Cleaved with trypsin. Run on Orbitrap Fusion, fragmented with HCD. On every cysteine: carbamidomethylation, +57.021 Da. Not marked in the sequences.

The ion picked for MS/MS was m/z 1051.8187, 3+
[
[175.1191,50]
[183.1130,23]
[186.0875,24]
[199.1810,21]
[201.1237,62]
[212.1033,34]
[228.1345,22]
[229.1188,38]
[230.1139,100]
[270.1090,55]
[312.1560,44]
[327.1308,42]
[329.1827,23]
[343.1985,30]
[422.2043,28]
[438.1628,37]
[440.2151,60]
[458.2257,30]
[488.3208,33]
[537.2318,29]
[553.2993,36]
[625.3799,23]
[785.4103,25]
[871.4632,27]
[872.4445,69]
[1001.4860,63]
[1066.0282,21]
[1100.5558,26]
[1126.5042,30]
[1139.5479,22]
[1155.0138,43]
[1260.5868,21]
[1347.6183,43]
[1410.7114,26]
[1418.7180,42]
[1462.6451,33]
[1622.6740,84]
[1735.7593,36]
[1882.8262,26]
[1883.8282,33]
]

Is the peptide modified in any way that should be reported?
No reportable modification.

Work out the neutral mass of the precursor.
Taking the proton mass 1.00728 off the m/z and then multiplying by 3 gives 3152.434 Da.

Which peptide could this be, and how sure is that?
EVTQLFQGPGDVFICDSCVESCHSLLR
P(correct): 99%

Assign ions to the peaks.
175.1191 y1 | 186.0875 internal-QG | 201.1237 a2 | 212.1033 internal-GPG | 229.1188 b2 | 230.1139 internal-TQ | 270.1090 internal-PGD | 312.1560 b3-H2O | 327.1308 internal-GPGD | 329.1827 internal-VTQ | 343.1985 internal-TQL | 440.2151 b4-H2O | 458.2257 b4 | 488.3208 y4 | 553.2993 b5-H2O | 625.3799 y5 | 785.4103 y6 | 872.4445 y7 | 1001.4860 y8 | 1100.5558 y9 | 1260.5868 y10 | 1347.6183 y11 | 1462.6451 y12 | 1622.6740 y13 | 1735.7593 y14 | 1882.8262 y15 | 1883.8282 y15 isotope

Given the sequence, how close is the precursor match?
The calculated m/z is 1051.8195, so the error is -0.7 ppm.

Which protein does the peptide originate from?
ATP-dependent Clp protease ATP-binding subunit ClpX (clpX, Q8RHJ9), residues 17 to 43.

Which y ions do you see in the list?
y1, y4, y5, y6, y7, y8, y9, y10, y11, y12, y13, y14 and y15.

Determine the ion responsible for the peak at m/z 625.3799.
You are looking at y5 at m/z 625.3799, which corresponds to the last 5 residues (HSLLR), charge 1+.